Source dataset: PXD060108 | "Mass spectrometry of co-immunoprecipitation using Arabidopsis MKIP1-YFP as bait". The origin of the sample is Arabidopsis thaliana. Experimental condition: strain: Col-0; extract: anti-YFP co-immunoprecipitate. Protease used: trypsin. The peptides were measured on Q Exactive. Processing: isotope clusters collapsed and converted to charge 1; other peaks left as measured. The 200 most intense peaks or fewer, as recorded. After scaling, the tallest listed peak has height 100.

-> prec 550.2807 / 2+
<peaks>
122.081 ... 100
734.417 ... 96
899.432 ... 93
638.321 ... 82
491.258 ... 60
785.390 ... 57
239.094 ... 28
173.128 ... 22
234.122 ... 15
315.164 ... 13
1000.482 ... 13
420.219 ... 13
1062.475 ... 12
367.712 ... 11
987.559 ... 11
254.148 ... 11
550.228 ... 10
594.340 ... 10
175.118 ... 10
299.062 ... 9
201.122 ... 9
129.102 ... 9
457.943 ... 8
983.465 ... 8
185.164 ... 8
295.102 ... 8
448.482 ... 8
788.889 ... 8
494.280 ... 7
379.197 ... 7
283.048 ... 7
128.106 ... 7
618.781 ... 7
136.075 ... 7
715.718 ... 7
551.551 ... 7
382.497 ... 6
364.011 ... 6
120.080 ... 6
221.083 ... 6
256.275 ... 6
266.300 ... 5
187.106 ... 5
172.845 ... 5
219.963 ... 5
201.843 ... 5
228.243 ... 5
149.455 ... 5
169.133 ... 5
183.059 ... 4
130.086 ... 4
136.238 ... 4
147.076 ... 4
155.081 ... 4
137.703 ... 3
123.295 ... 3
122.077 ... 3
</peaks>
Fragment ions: immonium F 120.080; a(2)+ 173.128; y(1)+ 175.118; b(2)+ 201.122; b(3)+ 315.164; y(4)+ 420.219; y(5)+ 491.258; y(6)+ 638.321; y(7)+ 785.390; y(8)+ 899.432; y(9)-NH3+ 983.465; y(9)+ 1000.482
Leading candidate: VTNFFAASSR - confident, 99%
PTMs: none
Elemental formula: C49H74N14O15
Precursor mass error: +0.9 ppm
Share of listed intensity explained: 43%
Residues the ladder does not order: A7-S9